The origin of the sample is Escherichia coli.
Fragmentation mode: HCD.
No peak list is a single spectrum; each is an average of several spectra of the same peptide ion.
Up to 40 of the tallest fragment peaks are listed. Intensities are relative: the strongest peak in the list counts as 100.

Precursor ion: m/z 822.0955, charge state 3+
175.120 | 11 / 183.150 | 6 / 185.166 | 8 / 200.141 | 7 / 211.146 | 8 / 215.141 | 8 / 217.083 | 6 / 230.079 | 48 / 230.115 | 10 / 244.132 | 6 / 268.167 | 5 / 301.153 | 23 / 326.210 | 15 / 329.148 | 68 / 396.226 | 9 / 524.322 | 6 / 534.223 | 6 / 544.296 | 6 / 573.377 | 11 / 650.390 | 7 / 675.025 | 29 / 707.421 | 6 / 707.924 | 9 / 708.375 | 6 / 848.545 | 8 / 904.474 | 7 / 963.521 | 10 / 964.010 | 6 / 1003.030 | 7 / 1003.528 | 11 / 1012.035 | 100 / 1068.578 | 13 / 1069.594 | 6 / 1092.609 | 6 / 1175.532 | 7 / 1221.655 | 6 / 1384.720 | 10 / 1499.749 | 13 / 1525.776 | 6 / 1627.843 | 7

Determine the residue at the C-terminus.
It is arginine (R).

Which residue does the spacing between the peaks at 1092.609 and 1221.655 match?
The gap comes to 129.046. The residue that fits is glutamate (E), residue mass 129.043.

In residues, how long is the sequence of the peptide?
Residues: 21.

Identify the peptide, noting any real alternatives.
(carb)-DAVIPGLQKDYEEDFKTALLR
Estimated confidence: 0.99

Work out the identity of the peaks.
175.12 y1
573.38 y5
848.55 y7
1092.61 y9
1221.66 y10
1384.72 y11
1499.75 y12
1627.84 y13
1012.04 y17^2
1068.58 y18^2
230.08 b2
329.15 b3
1003.03 y17-H2O^2
1003.53 y17-NH3^2
301.15 a3
183.15 int. IP-CO
211.15 int. IP
244.13 int. KD
268.17 int. IPG
396.23 int. PGLQ
524.32 int. PGLQK

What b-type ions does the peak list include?
b2 and b3.